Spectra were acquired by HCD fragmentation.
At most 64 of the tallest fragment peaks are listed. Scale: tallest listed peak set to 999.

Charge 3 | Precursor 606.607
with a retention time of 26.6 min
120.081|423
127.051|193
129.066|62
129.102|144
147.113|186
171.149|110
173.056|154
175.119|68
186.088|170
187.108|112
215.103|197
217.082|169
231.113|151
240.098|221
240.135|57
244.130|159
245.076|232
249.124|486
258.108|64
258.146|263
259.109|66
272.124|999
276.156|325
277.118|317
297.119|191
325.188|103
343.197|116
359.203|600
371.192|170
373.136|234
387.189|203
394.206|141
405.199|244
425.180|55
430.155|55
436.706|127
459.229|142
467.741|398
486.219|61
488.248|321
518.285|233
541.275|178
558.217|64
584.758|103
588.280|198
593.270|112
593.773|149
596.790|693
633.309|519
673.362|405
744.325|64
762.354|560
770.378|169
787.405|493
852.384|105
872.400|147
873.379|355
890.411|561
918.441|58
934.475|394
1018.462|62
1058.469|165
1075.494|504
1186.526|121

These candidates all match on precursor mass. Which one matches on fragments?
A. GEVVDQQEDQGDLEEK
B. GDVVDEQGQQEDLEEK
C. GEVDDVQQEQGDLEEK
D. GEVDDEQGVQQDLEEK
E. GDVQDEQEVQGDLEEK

B: GDVVDEQGQQEDLEEK. Matched b and y ions: 5 for A, 13 for B, 6 for C, 5 for D and 8 for E.

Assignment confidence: 99%
Labelled peaks: y1-H2O+ 129.102; y1+ 147.113; b2+ 173.056; internal-QG 186.088; internal-DV-CO 187.108; internal-DV 215.103; internal-DE-CO 217.082; internal-EQ-H2O 240.098; a3+ 244.130; internal-DE 245.076; internal-EQ 258.108; y2-H2O+ 258.146; b3+ 272.124; y2+ 276.156; a4+ 343.197; b4+ 371.192; internal-DEQ 373.136; y3-H2O+ 387.189; y3+ 405.199; internal-DEQG 430.155; y7-H2O++ 436.706; b5+ 486.219; y4+ 518.285; y10-H2O++ 593.270; y10-H2O++ 13C 593.773; y5+ 633.309; y6+ 762.354; y7-H2O+ 872.400; y7-NH3+ 873.379; y7+ 890.411; y8+ 1018.462; y9-NH3+ 1058.469; y9+ 1075.494; y10-NH3+ 1186.526